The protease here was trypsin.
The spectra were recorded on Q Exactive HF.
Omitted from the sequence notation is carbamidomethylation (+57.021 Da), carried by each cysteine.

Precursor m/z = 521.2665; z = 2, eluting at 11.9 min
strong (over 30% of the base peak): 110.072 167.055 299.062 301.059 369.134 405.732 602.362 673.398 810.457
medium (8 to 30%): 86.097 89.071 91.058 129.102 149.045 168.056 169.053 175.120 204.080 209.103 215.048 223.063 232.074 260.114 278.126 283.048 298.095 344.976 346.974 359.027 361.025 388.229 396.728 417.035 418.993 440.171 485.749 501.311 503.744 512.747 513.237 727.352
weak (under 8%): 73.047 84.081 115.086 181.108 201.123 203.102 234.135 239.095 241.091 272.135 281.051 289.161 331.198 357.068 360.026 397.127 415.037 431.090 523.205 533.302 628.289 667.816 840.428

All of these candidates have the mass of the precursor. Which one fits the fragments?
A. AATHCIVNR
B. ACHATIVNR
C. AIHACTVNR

Choose B, ACHATIVNR. Ion types: b and y; matched: 5 for A, 12 for B and 4 for C.

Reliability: 0.99
Peaks accounted for:
ion	m/z
imm(L/I)	86.097
imm(H)	110.072
y(1)	175.120
int. HA-CO	181.108
a(2)	204.080
int. HA	209.103
b(2)	232.074
y(2)-NH3	272.135
y(2)	289.161
int. CH	298.095
b(3)	369.134
y(3)	388.229
y(7)-H2O++	396.728
y(7)++	405.732
b(4)	440.171
y(8)++	485.749
y(4)	501.311
precursor-NH3++	512.747
b(5)-H2O	523.205
y(5)	602.362
y(6)	673.398
y(7)	810.457